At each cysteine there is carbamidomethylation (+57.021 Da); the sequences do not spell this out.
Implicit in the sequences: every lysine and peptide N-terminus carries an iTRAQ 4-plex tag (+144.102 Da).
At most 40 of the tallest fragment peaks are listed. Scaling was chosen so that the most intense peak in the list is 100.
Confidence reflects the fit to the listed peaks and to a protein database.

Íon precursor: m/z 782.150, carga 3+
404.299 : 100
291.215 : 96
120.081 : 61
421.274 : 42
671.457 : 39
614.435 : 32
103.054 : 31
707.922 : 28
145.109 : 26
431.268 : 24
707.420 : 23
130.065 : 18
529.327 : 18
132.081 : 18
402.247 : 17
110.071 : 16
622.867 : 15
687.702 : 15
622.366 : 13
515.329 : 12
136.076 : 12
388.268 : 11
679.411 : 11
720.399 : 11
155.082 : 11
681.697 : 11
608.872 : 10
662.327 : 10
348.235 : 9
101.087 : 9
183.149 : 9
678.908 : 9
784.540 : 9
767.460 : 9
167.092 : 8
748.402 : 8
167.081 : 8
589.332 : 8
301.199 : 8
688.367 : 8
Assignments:
- 120.081: F immonium
- 145.109: tag ion
- 155.082: int(GP)
- 291.215: y1
- 402.247: int(EK)
- 404.299: y2
- 431.268: b5²⁺
- 515.329: int(IEK)
- 529.327: b7²⁺
- 589.332: b4
- 614.435: y4
- 622.366: b8²⁺
- 622.867: b8²⁺+i
- 671.457: y5
- 678.908: b9²⁺
- 679.411: b9²⁺+i
- 707.420: b10²⁺
- 707.922: b10²⁺+i
- 784.540: y6
Best hit: TTIEKPVWLGFLGPIIK
How sure: 0.99
Modifications: only the fixed ones; Chemical formula: C106[13C]9H186N23[15N]3O25; Monoisotopic mass: 2343.4295 Da; Explained intensity: 66%; Cleavages seen: 11 of 16; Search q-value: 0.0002; Protein's organism: Homo sapiens; Observed mass: 2343.428 Da

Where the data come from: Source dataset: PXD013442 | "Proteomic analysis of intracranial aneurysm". Sample origin: Homo sapiens. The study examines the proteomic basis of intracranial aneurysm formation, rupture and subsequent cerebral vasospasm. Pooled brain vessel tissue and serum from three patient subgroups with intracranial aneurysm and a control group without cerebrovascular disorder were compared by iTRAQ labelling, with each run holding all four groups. The sample: material: brain vessel tissue; groups in itraq mix: control and three intracranial aneurysm subgroups (pooled). The protein sample was treated with trypsin for digestion. The instrument was LTQ Orbitrap, and the fragmentation method was HCD.